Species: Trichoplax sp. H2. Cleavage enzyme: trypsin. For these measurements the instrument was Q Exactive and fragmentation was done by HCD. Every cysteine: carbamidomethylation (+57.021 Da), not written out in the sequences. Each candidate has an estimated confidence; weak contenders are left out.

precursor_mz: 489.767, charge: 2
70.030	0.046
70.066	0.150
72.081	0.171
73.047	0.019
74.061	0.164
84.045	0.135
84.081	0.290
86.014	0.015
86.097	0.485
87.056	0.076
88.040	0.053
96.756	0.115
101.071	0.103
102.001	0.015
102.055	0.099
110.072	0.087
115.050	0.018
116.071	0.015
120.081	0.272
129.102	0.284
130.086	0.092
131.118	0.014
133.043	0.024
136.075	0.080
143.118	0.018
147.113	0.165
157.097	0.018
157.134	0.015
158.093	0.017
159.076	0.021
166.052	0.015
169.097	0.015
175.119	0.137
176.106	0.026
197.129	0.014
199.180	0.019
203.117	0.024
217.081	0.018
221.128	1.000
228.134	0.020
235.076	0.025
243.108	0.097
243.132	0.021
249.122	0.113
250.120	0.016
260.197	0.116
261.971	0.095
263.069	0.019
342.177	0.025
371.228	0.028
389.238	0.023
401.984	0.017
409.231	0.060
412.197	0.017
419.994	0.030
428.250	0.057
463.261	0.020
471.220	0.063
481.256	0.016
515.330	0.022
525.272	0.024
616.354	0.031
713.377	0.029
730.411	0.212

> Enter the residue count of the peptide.
Residue count: 8.

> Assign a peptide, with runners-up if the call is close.
TFNQVEIK (firm, 98%)

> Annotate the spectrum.
a2 221.128 | imm L/I 86.097 | imm K-NH3 84.081 | y1-H2O 129.102 | imm F 120.081 | y6 730.411 | imm V 72.081 | y1 147.113 | a1 74.061 | imm E-H2O 84.045 | y2 260.197 | b2 249.122 | imm Q 101.071 | imm E 102.055 | internal NQ 243.108 | y1-NH3 130.086 | imm N 87.056 | internal NQVE 471.220 | y6-NH3 713.377 | y3-H2O 371.228 | internal NQV 342.177 | y3 389.238 | internal EI 243.132 | internal QV 228.134 | precursor-NH3²⁺ 481.256

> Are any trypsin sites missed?
There are none.